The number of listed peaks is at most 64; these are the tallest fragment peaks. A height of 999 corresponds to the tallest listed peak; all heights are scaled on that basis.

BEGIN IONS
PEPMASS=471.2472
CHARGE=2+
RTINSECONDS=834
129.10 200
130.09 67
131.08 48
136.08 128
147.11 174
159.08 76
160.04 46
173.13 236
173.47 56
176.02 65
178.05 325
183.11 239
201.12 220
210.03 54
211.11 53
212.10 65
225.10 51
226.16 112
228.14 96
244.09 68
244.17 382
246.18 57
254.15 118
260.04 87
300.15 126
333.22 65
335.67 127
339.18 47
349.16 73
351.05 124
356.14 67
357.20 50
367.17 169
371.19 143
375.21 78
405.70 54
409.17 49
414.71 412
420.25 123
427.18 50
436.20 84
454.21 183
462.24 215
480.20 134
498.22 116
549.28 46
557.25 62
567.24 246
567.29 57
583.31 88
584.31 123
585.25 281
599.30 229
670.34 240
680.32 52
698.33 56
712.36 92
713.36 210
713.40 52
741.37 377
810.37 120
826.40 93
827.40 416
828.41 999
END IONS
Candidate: ISAAHSMPK (prob. 0.99)
Modifications: none
Molecular formula: C40H68N12O12S
Share of listed intensity explained: 58%
Observed mass: 940.480 Da
Peak annotations: y1-H2O 129.10 | y1-NH3 130.09 | internal SA-CO 131.08 | y1 147.11 | internal SA 159.08 | a2 173.13 | b2-H2O 183.11 | b2 201.12 | internal HS 225.10 | y2-H2O 226.16 | y2 244.17 | b3-H2O 254.15 | y5^2 300.15 | y6^2 335.67 | internal HSM 356.14 | internal SAAH 367.17 | y7^2 371.19 | y3 375.21 | y8-H2O^2 405.70 | y8^2 414.71 | internal AHSM 427.18 | y4 462.24 | b6-H2O 549.28 | b6 567.29 | y5 599.30 | y6 670.34 | b7-H2O 680.32 | b7 698.33 | y7 741.37 | y8 828.41
Likely co-fragmented peptide: INEYSSVK, charge 2, m/z 470.24; its peaks: b2 228.14 | y2 246.18 | y3 333.22 | y4 420.25 | y5 583.31 | y6 712.36 | y7 826.40

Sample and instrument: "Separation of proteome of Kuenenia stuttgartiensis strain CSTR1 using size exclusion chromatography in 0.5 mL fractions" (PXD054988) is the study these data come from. Material from Candidatus Kuenenia stuttgartensis was analysed. Sample conditions: run type: fraction series; strain: CSTR1; material: cell extract; extract: size exclusion fraction F3 (0.5 mL); fraction: F3. Proteolysis was carried out with trypsin. Fragmentation was carried out by HCD, with Orbitrap Fusion as the instrument.